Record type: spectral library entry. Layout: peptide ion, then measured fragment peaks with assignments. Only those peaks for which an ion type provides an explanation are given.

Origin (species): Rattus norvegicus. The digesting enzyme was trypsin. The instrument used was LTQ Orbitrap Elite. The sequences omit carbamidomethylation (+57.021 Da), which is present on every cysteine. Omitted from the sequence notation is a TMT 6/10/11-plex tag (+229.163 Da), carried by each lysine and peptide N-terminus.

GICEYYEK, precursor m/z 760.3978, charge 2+
102.055 = 0.060 Imm-E
136.075 = 0.082 Imm-Y
230.170 = 1.000 intact tag
259.198 = 0.053 a1
287.192 = 0.204 b1
372.280 = 0.144 a2
376.275 = 0.391 y1
400.275 = 0.147 b2
453.144 = 0.059 internal CEY
505.318 = 0.148 y2
560.311 = 0.075 b3
668.381 = 0.153 y3
689.349 = 0.259 b4
831.446 = 0.144 y4
852.412 = 0.155 b5
1120.517 = 0.176 y6
1144.521 = 0.117 b7
Reliability: 0.99